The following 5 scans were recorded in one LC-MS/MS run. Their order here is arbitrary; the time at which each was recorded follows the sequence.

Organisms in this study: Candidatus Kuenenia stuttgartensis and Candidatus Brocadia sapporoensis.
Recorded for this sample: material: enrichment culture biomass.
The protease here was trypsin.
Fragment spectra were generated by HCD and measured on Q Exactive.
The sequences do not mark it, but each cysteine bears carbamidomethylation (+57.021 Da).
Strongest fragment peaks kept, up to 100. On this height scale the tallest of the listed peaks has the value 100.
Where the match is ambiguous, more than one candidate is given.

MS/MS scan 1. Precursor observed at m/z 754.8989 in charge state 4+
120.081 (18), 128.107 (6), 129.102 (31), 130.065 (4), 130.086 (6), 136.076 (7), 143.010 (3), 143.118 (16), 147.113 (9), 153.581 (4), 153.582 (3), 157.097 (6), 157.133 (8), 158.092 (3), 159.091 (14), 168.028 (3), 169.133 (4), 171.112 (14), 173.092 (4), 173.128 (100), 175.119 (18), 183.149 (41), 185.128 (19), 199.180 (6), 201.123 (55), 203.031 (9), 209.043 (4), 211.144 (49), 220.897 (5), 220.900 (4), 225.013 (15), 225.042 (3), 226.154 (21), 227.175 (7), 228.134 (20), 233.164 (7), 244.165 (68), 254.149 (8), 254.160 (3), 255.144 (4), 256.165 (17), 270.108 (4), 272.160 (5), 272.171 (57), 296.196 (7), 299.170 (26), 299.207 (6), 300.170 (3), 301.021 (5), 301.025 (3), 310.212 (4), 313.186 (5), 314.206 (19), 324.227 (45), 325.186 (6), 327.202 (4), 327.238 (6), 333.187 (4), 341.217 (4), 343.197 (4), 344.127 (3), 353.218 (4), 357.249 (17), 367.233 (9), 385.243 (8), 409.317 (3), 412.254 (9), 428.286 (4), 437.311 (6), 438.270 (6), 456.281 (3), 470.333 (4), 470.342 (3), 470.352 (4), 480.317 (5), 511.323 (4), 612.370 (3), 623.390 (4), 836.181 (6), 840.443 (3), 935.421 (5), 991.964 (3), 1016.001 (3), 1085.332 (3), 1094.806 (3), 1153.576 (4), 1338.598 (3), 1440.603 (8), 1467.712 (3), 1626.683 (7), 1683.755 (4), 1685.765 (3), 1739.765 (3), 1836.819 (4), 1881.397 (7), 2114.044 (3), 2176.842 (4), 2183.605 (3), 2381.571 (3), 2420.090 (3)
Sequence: SILAAVGVPLIIWGCEHDEKDNEILPK, probability 99%
Matched peaks: y1-H2O at 129.102 | y1-NH3 at 130.086 | y1 at 147.113 | W immonium at 159.091 | a2 at 173.128 | b2 at 201.123 | y2-H2O at 226.154 | int AVG at 228.134 | y2 at 244.165 | int GVP at 254.149 | int LAA at 256.165 | b3-H2O at 296.196 | int AAVG at 299.170 | int VPL at 310.212 | b3 at 314.206 | int PLI at 324.227 | int AVGV at 327.202 | int VGVP at 353.218 | y3 at 357.249 | b4-H2O at 367.233 | b4 at 385.243 | a5 at 428.286 | int PLII at 437.311 | b5-H2O at 438.270 | b5 at 456.281 | y4 at 470.333 | b7 at 612.370 | int PLIIW at 623.390 | y15++ at 935.421 | y16++ at 991.964 | y19++ at 1153.576 | y14 at 1683.755
Recorded at 34.5 min

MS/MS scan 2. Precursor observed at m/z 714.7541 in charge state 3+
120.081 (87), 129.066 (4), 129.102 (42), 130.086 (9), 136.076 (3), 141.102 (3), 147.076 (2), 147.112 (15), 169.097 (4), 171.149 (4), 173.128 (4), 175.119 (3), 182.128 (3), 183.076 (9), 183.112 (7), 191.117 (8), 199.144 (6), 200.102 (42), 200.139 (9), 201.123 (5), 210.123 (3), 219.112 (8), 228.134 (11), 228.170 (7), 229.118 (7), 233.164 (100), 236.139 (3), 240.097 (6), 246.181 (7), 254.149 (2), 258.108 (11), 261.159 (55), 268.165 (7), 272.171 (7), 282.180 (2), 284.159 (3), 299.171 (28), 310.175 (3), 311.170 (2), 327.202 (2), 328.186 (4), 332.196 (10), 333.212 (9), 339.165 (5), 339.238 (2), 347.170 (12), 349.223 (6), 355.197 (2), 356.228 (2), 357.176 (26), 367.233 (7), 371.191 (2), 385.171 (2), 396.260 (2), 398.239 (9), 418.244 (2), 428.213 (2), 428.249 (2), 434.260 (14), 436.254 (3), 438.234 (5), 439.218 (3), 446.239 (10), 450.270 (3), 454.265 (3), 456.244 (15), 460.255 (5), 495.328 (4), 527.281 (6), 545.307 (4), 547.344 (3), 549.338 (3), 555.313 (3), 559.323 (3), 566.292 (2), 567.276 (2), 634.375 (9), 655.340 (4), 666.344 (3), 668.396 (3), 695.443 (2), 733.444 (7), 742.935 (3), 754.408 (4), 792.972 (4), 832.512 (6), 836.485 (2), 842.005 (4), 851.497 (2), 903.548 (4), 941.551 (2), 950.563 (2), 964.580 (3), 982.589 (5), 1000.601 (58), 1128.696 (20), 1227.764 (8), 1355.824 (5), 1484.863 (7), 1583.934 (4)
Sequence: IFAQVVEQVKPAVVSITSVK, probability 99%
Matched peaks: F immonium at 120.081 | y1-H2O at 129.102 | y1-NH3 at 130.086 | int PA-CO at 141.102 | y1 at 147.112 | int PA at 169.097 | int VV-CO at 171.149 | int SI-CO at 173.128 | int SI-H2O at 183.112 | int FA-CO at 191.117 | int VV at 199.144 | int AQ at 200.102 | int QV-CO at 200.139 | int SI at 201.123 | int FA at 219.112 | int QV at 228.134 | y2-H2O at 228.170 | int VE at 229.118 | a2 at 233.164 | int EQ-H2O at 240.097 | y2 at 246.181 | int EQ at 258.108 | b2 at 261.159 | int PAV at 268.165 | int AQV at 299.171 | int VVE-H2O at 310.175 | int QVV at 327.202 | int VVE at 328.186 | b3 at 332.196 | y3 at 333.212 | int VEQ-H2O at 339.165 | int FAQ at 347.170 | int QVK at 356.228 | int VEQ at 357.176 | int PAVV at 367.233 | int VKPA at 396.260 | int AQVV at 398.239 | y4 at 434.260 | int FAQV at 446.239 | int PAVVS at 454.265 | int QVVE at 456.244 | b4 at 460.255 | y5 at 547.344 | b5 at 559.323 | y6 at 634.375 | y7 at 733.444 | y14++ at 742.935 | y8 at 832.512 | y16++ at 842.005 | y9 at 903.548 | y18++ at 941.551 | y10-H2O at 982.589 | y10 at 1000.601 | y11 at 1128.696 | y12 at 1227.764 | y13 at 1355.824 | y14 at 1484.863 | y15 at 1583.934
Recorded at 28.9 min

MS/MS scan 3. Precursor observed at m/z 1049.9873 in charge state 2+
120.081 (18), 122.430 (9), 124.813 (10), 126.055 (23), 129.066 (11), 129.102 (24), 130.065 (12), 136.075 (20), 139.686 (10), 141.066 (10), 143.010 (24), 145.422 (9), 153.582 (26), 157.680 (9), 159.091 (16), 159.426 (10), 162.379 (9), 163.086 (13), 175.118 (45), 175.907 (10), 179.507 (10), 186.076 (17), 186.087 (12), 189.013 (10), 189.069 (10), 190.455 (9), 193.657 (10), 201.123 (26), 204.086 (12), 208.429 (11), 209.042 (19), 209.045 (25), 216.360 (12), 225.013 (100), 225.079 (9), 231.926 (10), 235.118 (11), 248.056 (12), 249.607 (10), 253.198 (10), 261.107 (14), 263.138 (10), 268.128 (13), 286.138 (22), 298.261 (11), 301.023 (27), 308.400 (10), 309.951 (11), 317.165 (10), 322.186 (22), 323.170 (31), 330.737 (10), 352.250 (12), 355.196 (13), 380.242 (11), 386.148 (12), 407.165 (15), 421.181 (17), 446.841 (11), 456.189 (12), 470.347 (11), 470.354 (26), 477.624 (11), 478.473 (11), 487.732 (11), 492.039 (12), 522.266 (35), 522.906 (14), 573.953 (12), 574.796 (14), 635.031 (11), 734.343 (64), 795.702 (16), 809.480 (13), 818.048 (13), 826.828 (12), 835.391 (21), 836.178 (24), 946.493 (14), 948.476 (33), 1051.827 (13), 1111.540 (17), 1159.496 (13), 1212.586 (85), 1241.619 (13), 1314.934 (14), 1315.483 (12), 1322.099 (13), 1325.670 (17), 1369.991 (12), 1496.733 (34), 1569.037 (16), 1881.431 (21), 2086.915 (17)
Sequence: EVGMGEGNITYLTPDAEFR, probability 99%
Matched peaks: F immonium at 120.081 | Y immonium at 136.075 | y1 at 175.118 | a2 at 201.123 | b3-H2O at 268.128 | b3 at 286.138 | y2 at 322.186 | b5-H2O at 456.189 | y4 at 522.266 | y6 at 734.343 | y7 at 835.391 | y8 at 948.476 | y9 at 1111.540 | y10 at 1212.586 | y11 at 1325.670 | y13 at 1496.733
Recorded at 28.0 min

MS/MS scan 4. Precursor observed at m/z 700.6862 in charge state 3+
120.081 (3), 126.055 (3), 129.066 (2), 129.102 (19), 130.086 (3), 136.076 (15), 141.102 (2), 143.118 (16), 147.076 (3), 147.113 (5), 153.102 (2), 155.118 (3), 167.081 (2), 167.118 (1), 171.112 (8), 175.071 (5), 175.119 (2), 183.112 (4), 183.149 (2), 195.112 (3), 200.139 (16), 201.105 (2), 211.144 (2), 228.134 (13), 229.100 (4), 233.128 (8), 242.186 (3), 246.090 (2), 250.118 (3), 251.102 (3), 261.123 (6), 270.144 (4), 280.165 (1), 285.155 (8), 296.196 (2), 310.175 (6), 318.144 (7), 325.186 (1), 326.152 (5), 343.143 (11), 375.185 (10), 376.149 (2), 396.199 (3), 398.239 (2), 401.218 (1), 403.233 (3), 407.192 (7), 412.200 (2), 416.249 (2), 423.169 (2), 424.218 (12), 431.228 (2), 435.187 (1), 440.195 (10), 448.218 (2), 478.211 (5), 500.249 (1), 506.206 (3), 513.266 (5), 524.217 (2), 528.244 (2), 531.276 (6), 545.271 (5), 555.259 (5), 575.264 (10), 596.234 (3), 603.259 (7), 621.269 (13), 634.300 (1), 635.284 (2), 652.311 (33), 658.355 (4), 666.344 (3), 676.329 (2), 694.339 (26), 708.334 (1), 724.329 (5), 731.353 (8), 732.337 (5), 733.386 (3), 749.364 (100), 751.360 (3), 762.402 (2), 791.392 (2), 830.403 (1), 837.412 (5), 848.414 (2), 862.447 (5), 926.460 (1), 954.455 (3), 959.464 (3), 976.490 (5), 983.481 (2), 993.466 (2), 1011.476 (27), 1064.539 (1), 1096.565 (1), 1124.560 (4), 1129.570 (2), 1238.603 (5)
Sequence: SSLKDYPYGINLPPMNYK, probability 99%
Matched peaks: y1-H2O at 129.102 | y1-NH3 at 130.086 | Y immonium at 136.076 | int GI-CO at 143.118 | a2 at 147.076 | y1 at 147.113 | int PP-CO at 167.118 | int GI at 171.112 | b2 at 175.071 | int LP-CO at 183.149 | int PP at 195.112 | int IN-CO at 200.139 | int PM-CO at 201.105 | int LP at 211.144 | int IN at 228.134 | int PM at 229.100 | int YP-CO at 233.128 | int LK at 242.186 | int MN at 246.090 | int YP at 261.123 | b3-H2O at 270.144 | int GIN at 285.155 | y2 at 310.175 | y5-NH3++ at 318.144 | int NLP at 325.186 | int PPM at 326.152 | int PMN at 343.143 | y6++ at 375.185 | int DYP at 376.149 | b7++ at 396.199 | b4-H2O at 398.239 | y3-NH3 at 407.192 | b4 at 416.249 | y3 at 424.218 | int PYGI at 431.228 | int PPMN at 440.195 | int YGIN at 448.218 | int PMNY at 506.206 | b5-H2O at 513.266 | b5 at 531.276 | int PYGIN at 545.271 | y4 at 555.259 | int PPMNY at 603.259 | y5-NH3 at 635.284 | y5 at 652.311 | int PYGINL at 658.355 | a6 at 666.344 | b6-H2O at 676.329 | b6 at 694.339 | y6-NH3 at 732.337 | y6 at 749.364 | b7 at 791.392 | b15-NH3++ at 830.403 | y7 at 862.447 | a8 at 926.460 | b8 at 954.455 | y8-NH3 at 959.464 | y8 at 976.490 | a9 at 983.481 | b9-H2O at 993.466 | b9 at 1011.476 | a10 at 1096.565 | b10 at 1124.560 | y10-NH3 at 1129.570 | b11 at 1238.603
Recorded at 25.5 min

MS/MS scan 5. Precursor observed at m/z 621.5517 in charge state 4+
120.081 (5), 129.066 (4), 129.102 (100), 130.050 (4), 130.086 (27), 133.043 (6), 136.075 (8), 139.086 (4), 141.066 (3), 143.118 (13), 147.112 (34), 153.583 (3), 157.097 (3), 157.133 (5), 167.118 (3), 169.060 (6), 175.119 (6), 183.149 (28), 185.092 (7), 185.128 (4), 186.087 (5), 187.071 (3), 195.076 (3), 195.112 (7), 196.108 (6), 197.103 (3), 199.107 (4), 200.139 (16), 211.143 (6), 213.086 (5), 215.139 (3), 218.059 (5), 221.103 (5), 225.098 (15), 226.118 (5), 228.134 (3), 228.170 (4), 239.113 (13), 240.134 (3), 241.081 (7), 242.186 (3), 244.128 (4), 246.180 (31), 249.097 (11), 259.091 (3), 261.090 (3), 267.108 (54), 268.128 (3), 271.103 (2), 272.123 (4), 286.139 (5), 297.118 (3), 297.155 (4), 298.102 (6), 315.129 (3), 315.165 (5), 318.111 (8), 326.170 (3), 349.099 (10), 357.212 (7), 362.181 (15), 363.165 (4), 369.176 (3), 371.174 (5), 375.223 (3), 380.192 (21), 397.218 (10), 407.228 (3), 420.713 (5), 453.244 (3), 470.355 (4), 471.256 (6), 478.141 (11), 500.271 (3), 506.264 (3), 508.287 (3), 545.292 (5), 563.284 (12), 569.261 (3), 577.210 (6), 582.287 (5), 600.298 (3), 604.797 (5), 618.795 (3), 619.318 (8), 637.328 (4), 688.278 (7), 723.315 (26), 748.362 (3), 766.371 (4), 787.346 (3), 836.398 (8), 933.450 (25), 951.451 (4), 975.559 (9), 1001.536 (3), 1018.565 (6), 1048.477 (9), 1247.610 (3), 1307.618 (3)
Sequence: HEIKEEGQEGVAKDPICGMEVK, probability 99%
Matched peaks: y1-H2O at 129.102 | y1-NH3 at 130.086 | C(cam) immonium at 133.043 | y1 at 147.112 | int GV at 157.097 | int EG-H2O at 169.060 | int PI-CO at 183.149 | int DP-CO at 185.092 | int GQ at 186.087 | int EG at 187.071 | int AK at 200.139 | int PI at 211.143 | int DP at 213.086 | int CG at 218.059 | int GVA at 228.134 | y2-H2O at 228.170 | a2 at 239.113 | int EE-H2O at 241.081 | int IK at 242.186 | int KD at 244.128 | y2 at 246.180 | b2-H2O at 249.097 | int EE at 259.091 | int ME at 261.090 | b2 at 267.108 | int EGV-H2O at 268.128 | int EGV at 286.139 | int EGQ-H2O at 297.118 | int EGQ at 315.129 | int AKD at 315.165 | int GME at 318.111 | int DPI at 326.170 | int CGM at 349.099 | y3-H2O at 357.212 | b3-H2O at 362.181 | int PIC at 371.174 | y3 at 375.223 | b3 at 380.192 | int CGME at 478.141 | int EIKE at 500.271 | y4 at 506.264 | b4 at 508.287 | y5 at 563.284 | b10++ at 569.261 | b11++ at 618.795 | b5-H2O at 619.318 | b5 at 637.328 | int PICGME at 688.278 | y6 at 723.315 | b6-H2O at 748.362 | b6 at 766.371 | y7 at 836.398 | y8 at 933.450 | b8 at 951.451 | y9 at 1048.477 | y11 at 1247.610 | b12 at 1307.618
Recorded at 15.6 min